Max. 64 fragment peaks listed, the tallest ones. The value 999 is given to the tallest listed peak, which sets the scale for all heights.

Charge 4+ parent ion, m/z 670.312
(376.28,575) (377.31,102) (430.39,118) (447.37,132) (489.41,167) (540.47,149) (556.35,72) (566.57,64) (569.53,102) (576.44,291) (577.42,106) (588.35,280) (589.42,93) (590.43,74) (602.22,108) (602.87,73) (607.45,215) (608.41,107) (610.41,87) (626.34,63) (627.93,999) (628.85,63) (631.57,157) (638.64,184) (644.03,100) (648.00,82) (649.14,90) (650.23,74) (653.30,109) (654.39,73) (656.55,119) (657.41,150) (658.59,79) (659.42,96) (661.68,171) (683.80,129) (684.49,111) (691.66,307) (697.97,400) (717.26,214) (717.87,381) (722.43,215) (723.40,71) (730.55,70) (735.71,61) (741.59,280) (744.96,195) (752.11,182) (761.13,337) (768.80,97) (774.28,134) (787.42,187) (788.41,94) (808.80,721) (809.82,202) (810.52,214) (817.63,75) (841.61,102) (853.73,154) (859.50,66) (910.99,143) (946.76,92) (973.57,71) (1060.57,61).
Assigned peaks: 376.28 y1+ +K[TMT6plex] | 447.37 y2+ +A | 607.45 y3+ +C[Carbamidomethyl] | 722.43 y4+ +D | 859.50 y5+ +H | 610.41 y8++ +SLC[Carbamidomethyl] | 683.80 y9++ +F | 741.59 y10++ +D | 853.73 y12++ +SH | 946.76 y13++ +W | 697.97 y15+++ +AQ | 588.35 b3+ +[TMT6plex]-GWD | 659.42 b4+ +A | 787.42 b5+ +Q | 973.57 b6+ +W | 1060.57 b7+ +S | 730.55 b10++ +HDF | 691.66 b15+++ | 648.00 b9-H2O++ | 430.39 y5++ or y2-NH3+ | 377.31 y1+ isotope | 608.41 y3+ isotope | 723.40 y4+ isotope | 788.41 b5+ isotope
Top hit: [TMT6plex]-GWDAQWSHDFSLC[Carbamidomethyl]HDC[Carbamidomethyl]AK[TMT6plex]
Match probability: 99%
Molecular formula: C112[13C]8H170N30[15N]2O34S2 | Calculated mass: 2677.2208 Da | Share of listed intensity explained: 37% | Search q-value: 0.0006 | Protein match: Histone-lysine N-methyltransferase 2A (KMT2A, Q03164) | Observed mass: 2677.219 Da | Order taken from the database: G1-D3, S11-C13

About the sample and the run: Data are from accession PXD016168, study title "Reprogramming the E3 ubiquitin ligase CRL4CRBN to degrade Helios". Sample source (organism): Homo sapiens. Digested with trypsin. Mass spectrometer: Orbitrap Fusion Lumos. Fragmentation method: CID. Expect fragment mass errors of up to 0.5 m/z.